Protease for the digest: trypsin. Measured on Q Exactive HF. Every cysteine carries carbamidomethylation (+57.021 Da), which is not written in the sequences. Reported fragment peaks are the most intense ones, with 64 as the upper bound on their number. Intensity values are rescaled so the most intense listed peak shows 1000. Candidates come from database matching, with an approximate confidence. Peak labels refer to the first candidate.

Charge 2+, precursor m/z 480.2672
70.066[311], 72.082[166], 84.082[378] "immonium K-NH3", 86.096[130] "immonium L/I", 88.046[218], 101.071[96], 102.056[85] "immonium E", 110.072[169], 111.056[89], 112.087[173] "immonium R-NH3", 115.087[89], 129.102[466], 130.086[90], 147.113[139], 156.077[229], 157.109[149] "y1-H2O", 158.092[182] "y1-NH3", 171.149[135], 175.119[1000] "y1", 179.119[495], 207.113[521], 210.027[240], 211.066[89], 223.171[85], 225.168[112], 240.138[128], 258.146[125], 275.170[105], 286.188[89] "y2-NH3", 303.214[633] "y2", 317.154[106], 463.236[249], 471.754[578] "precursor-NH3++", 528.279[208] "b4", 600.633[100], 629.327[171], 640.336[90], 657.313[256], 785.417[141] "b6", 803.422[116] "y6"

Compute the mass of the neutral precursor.
By the relation M = (m/z − 1.00728) × 2, M is 958.520 Da.

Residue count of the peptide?
It contains 7 residues.

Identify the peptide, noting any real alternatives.
1. RIEEEKR (95%)